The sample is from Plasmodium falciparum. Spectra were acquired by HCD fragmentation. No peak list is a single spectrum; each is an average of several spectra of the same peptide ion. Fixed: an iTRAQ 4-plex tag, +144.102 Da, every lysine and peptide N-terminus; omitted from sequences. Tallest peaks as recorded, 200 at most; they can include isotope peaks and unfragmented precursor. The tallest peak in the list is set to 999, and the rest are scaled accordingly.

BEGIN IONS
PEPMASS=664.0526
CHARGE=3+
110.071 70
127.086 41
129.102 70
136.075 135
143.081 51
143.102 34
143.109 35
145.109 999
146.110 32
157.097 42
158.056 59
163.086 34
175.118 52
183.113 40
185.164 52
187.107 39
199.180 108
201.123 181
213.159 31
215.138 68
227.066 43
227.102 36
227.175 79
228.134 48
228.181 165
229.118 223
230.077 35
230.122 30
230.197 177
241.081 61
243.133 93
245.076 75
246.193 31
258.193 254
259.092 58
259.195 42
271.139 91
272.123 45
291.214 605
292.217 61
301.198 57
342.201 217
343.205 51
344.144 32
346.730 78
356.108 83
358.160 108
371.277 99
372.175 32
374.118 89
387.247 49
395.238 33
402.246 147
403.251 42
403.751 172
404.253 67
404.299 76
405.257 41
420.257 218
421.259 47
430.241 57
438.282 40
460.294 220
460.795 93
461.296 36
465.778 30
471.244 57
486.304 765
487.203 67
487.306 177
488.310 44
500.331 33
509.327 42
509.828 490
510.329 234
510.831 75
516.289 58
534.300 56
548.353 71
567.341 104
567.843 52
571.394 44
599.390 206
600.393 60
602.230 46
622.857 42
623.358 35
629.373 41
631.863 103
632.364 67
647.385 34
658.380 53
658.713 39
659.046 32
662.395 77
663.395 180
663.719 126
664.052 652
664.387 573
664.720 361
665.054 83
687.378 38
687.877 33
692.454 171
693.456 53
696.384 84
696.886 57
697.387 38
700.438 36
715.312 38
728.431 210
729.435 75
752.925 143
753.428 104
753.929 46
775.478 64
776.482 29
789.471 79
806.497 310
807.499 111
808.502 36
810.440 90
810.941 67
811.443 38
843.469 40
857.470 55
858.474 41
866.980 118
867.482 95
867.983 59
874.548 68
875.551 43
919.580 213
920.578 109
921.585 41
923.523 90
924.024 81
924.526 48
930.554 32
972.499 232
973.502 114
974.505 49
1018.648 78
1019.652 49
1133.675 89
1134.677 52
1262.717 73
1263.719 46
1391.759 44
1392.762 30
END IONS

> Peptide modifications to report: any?
No, none to report.

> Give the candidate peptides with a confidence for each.
  ILDLEEDVLNKEK 99%

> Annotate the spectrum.
ion	m/z
cleaved tag	145.11
b3	486.30
precursor^3	664.05
y1	291.21
precursor^3 iso1	664.39
y6^2	509.83
precursor^3 iso2	664.72
y4	806.50
b1	258.19
y6^2 iso1	510.33
b7	972.50
internal-LD	229.12
y5^2	460.29
y2	420.26
internal-LDL	342.20
y5	919.58
b5	728.43
b4	599.39
internal-LD-CO	201.12
b3 iso1	487.31
a1	230.20
y4^2	403.75
y3	692.45
y2-H2O	402.25
y10^2	752.93
y12^2	866.98
b7 iso1	973.50
y4 iso1	807.50
y5 iso1	920.58
internal-DLE	358.16
y7^2	567.34
y10^2 iso1	753.43
y8^2	631.86
b2	371.28
y12^2 iso1	867.48
internal-LE	243.13
y5^2 iso1	460.80
y11^2	810.44
internal-EED	374.12
y7	1133.68
y9^2	696.38
internal-EED-H2O	356.11
precursor^3 iso3	665.05
y4-NH3	789.47
y3^2	346.73
y6	1018.65
b5 iso1	729.44
y6^2 iso2	510.83
internal-ED	245.08
y8	1262.72
internal-LE-CO	215.14
y4^2 iso1	404.25
y8^2 iso1	632.36
y11^2 iso1	810.94
internal-DLEE	487.20
y1 iso1	292.22
internal-EE-H2O	241.08
b4 iso1	600.39
y12^2 iso2	867.98
internal-NKE	516.29
internal-EE	259.09
y9^2 iso1	696.89
internal-LDLE	471.24
b6	857.47
y3 iso1	693.46
precursor-NH3^3	658.38
y7 iso1	1134.68
internal-VL-CO	185.16
y7^2 iso1	567.84
internal-LDL iso1	343.21
b7 iso2	974.51
y6 iso1	1019.65
internal-NK	387.25
internal-LN	228.13
y2 iso1	421.26
y10^2 iso2	753.93
y8 iso1	1263.72
b3 iso2	488.31
y9	1391.76
a4	571.39
internal-ED-H2O	227.07
b1 iso1	259.20
y8-H2O^2	622.86
y2-H2O iso1	403.25
b6 iso1	858.47
y5 iso2	921.59
internal-LNKE	629.37
precursor-NH3^3 iso1	658.71
y9-H2O^2	687.38
y11^2 iso2	811.44
y9^2 iso2	697.39
a5	700.44
y4 iso2	808.50
y5^2 iso2	461.30
y8-H2O^2 iso1	623.36
y9-H2O^2 iso1	687.88
y4-NH3^2	395.24
internal-LNK	500.33
precursor-NH3^3 iso2	659.05
cleaved tag iso1	146.11
internal-LEE	372.18
internal-EDV	344.14
internal-VL	213.16
internal-LD iso1	230.12
y9 iso1	1392.76

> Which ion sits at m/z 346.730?
Ion y3^2 is the peak at m/z 346.730: the last 3 residues (KEK), charge 2+.

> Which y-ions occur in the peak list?
y1, y2, y3, y4, y5, y6, y7, y8, y9, y10, y11 and y12.

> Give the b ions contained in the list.
b1, b2, b3, b4, b5, b6 and b7.